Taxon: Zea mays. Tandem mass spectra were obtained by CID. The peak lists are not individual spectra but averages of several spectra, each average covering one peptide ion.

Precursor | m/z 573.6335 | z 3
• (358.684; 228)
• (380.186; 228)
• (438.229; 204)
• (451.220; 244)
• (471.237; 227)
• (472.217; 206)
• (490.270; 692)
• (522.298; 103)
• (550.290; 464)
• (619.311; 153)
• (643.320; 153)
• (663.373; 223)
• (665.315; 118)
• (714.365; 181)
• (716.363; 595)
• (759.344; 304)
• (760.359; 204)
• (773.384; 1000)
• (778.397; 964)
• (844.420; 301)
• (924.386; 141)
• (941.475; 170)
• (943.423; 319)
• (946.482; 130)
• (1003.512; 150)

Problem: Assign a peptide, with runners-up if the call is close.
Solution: LHEAVLDPAGPEPFAR
Chance of being right: 0.99
Also possible: none

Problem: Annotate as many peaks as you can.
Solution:
| m/z | ion |
|---|---|
| 773.384 | y7 |
| 778.397 | b7 |
| 490.270 | y4 |
| 716.363 | y6 |
| 550.290 | b5 |
| 844.420 | y8 |
| 451.220 | b4 |
| 380.186 | b3 |
| 358.684 | y6++ |
| 471.237 | y9++ |
| 663.373 | b6 |
| 438.229 | b8++ |
| 941.475 | y9 |
| 619.311 | y5 |
| 1003.512 | b10 |
| 946.482 | b9 |
| 522.298 | a5 |

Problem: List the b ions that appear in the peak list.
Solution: b3, b4, b5, b6, b7, b8, b9 and b10.

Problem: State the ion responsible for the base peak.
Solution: The peak at m/z 773.384 is assigned to y7, which represents the last 7 residues (GPEPFAR), charge 1+.

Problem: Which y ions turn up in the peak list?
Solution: y4, y5, y6, y7, y8 and y9.